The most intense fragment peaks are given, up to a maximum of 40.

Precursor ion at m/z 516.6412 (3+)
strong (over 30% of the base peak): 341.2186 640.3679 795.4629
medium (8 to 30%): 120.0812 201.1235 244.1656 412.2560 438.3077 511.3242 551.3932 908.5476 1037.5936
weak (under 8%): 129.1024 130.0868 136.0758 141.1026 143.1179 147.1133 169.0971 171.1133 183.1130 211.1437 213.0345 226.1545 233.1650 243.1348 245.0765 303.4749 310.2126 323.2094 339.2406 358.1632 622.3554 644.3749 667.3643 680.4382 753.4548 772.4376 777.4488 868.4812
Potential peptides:
1) KPLVIEDIEVAPPK (0.99)
Mods: none; Elemental formula: C72H122N16O21; Share of listed intensity explained: 86%; Bonds covered: 12 of 13; Protein: Alcohol dehydrogenase class-3 (Fdh, P46415); Protein positions: 21-34; Residues whose order the peaks leave open: K1-P2
Annotated peaks:
m/z 147.1133: y1 +K
m/z 244.1656: y2 +P
m/z 341.2186: y3 +P
m/z 171.1133: y3(2+)
m/z 412.2560: y4 +A
m/z 511.3242: y5 +V
m/z 640.3679: y6 +E
m/z 753.4548: y7 +I
m/z 868.4812: y8 +D
m/z 226.1545: b2 +KP
m/z 339.2406: b3 +L
m/z 438.3077: b4 +V
m/z 551.3932: b5 +I
m/z 680.4382: b6 +E
m/z 795.4629: b7 +D
m/z 908.5476: b8 +I
m/z 1037.5936: b9 +E
m/z 129.1024: y1-18
m/z 130.0868: y1-17
m/z 323.2094: y3-18
m/z 622.3554: y6-18
m/z 211.1437: b4-17(2+)
m/z 777.4488: b7-18
m/z 141.1026: internal AP-28
m/z 169.0971: internal AP
m/z 243.1348: internal IE
m/z 245.0765: internal ED
m/z 310.2126: internal PLV
m/z 358.1632: internal IED
m/z 667.3643: internal PLVIED

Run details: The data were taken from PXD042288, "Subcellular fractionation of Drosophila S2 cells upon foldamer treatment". The sample was sourced from Drosophila melanogaster. Conditions of this sample: material: cultured cells; medium: Schneider's Drosophila medium; time: 48 h. enzyme=trypsin. The spectra come from Q Exactive HF, and fragmentation was by HCD.